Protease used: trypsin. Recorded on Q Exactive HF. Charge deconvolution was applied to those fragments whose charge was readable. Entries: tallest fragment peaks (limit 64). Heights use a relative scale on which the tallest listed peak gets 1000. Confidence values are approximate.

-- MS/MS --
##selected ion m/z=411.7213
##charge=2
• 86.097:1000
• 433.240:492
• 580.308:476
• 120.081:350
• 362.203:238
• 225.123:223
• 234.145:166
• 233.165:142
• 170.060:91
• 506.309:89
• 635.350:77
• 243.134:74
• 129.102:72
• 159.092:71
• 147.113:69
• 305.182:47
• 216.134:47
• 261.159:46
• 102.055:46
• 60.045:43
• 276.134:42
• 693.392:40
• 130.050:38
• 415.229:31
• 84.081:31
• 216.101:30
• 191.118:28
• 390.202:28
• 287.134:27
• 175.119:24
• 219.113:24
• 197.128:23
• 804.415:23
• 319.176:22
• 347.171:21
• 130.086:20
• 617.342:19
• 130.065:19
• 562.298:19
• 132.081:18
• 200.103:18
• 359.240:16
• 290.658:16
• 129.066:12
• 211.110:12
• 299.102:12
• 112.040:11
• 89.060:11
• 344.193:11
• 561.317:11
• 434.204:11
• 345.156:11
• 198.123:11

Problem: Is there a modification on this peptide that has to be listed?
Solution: Yes. Present: acetylation on the N-terminus.

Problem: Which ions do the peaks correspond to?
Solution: {"60.045": "imm(S)", "84.081": "imm(K-NH3)", "86.097": "imm(L/I)", "102.055": "a1", "120.081": "imm(F)", "129.066": "int. AG", "129.102": "y1-H2O", "130.050": "b1", "130.086": "y1-NH3", "147.113": "y1", "191.118": "int. FA-CO", "200.103": "int. AGA", "216.134": "y2-H2O", "219.113": "int. FA", "225.123": "b2-H2O", "233.165": "int. LF-CO", "234.145": "y2", "243.134": "b2", "261.159": "int. LF", "276.134": "int. FAG", "287.134": "int. AGAS", "290.658": "y6 2+", "305.182": "y3", "344.193": "y4-H2O", "347.171": "int. FAGA", "362.203": "y4", "390.202": "b3", "415.229": "y5-H2O", "433.240": "y5", "562.298": "y6-H2O", "580.308": "y6", "693.392": "y7"}

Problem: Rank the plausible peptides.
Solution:
#1 [+42.0106]-SLFAGASK, probability 0.99

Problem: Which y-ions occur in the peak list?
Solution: y1, y2, y3, y4, y5, y6 and y7.

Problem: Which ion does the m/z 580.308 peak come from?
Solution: m/z 580.308 is y6: the last 6 residues (FAGASK), charge 1+.

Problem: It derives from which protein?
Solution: Uncharacterized protein (NVIE_029170, A0A060HPY9), residues 2 to 9.